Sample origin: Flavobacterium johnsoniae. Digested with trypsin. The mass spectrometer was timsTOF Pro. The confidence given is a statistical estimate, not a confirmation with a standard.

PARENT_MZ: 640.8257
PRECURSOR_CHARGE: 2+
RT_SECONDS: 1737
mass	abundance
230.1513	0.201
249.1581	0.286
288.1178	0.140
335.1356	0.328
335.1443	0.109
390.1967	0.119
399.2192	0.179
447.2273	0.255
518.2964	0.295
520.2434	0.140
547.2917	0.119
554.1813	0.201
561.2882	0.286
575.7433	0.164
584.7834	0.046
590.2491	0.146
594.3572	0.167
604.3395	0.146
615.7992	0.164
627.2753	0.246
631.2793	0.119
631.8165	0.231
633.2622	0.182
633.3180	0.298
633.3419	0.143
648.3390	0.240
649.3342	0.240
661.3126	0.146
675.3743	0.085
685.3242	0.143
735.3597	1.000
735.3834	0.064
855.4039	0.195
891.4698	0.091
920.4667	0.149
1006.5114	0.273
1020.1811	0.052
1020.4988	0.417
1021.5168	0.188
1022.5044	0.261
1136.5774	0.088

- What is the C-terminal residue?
  That is lysine (K).

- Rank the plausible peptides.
  LFEGVSSQTGQK 99%

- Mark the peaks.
  390.1967 [b3], 447.2273 [b4], 561.2882 [y5], 631.8165 [prec-H2O(2+)], 633.3180 [b6], 648.3390 [y6], 735.3597 [y7], 891.4698 [y9], 1020.4988 [y10]

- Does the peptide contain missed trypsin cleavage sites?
  No site was missed.